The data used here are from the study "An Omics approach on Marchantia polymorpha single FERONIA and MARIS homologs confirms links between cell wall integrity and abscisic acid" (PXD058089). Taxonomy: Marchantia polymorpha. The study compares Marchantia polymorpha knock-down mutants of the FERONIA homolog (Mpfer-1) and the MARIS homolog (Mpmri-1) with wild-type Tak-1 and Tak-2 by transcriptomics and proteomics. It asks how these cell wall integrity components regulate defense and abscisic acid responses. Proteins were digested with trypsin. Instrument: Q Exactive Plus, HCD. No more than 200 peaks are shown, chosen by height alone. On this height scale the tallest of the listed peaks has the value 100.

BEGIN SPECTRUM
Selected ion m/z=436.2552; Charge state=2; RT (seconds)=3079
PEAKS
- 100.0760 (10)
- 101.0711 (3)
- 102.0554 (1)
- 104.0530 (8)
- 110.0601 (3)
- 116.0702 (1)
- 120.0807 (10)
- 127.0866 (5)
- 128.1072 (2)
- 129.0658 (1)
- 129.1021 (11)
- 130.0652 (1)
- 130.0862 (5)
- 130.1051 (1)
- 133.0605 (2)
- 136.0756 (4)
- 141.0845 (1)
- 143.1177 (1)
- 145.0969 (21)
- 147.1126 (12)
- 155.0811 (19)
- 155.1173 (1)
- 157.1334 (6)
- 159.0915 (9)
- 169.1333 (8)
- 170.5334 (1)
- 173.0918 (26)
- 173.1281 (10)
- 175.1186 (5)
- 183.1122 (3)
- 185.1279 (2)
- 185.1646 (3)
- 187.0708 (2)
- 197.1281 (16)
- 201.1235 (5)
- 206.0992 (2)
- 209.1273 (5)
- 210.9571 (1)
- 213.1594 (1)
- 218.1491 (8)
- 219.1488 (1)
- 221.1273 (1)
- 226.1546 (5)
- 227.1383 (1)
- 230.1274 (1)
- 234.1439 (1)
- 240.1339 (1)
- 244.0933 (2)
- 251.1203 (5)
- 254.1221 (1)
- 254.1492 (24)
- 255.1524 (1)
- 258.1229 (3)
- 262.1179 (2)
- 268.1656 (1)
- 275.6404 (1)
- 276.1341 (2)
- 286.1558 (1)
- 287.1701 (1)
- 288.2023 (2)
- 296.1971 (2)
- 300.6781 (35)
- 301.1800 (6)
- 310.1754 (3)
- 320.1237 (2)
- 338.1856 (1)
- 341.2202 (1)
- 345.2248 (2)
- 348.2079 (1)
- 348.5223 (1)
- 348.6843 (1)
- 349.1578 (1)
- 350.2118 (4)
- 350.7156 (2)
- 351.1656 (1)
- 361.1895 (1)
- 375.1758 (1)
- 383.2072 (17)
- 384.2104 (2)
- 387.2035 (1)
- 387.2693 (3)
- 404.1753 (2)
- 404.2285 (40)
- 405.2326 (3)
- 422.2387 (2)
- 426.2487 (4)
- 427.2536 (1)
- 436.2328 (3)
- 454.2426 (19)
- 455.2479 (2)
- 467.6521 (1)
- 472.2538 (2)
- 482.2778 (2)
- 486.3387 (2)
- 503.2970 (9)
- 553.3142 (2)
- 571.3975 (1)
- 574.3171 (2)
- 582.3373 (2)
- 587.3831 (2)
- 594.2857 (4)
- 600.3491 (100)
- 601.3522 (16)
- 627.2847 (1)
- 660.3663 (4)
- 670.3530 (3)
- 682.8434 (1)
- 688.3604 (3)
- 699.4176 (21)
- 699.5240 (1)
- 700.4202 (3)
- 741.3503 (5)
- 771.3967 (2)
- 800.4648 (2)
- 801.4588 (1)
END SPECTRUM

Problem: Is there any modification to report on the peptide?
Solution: No modification to report.

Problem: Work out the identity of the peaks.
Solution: 147.1126 y1 +K | 218.1491 y2 +A | 404.2285 y3 +W | 503.2970 y4 +V | 600.3491 y5 +P | 300.6781 y5^2+ | 699.4176 y6 +V | 350.2118 y6^2+ | 800.4648 y7 +T | 173.0918 b2 +AT | 129.1021 y1-18 | 130.0862 y1-17 | 201.1235 y2-17 | 387.2035 y3-17 | 155.0811 b2-18 | 254.1492 b3-18 | 145.0969 a2 | 169.1333 int. VP-28 | 197.1281 int. VP | 230.1274 int. WA-28 | 258.1229 int. WA | 286.1558 int. VW | 296.1971 int. VPV | 383.2072 int. PVW | 454.2426 int. PVWA | 482.2778 int. VPVW | 159.0915 W immonium | 130.1051 y1-18 M+1 | 255.1524 b3-18 M+1 | 301.1800 y5^2+ M+1 | 350.7156 y6^2+ M+1 | 384.2104 int. PVW M+1 | 405.2326 y3 M+1 | 455.2479 int. PVWA M+1 | 601.3522 y5 M+1 | 700.4202 y6 M+1

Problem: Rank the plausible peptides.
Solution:
1. ATVPVWAK | 0.99

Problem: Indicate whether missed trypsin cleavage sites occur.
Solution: No.

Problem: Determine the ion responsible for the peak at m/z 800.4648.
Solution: mz=800.4648; ion=y7; description=the last 7 residues (TVPVWAK), charge 1+

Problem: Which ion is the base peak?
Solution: Peak m/z 600.3491 -> y5: the last 5 residues (PVWAK), charge 1+.

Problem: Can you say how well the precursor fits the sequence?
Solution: With a calculated m/z of 436.2554, the error comes to -0.6 ppm.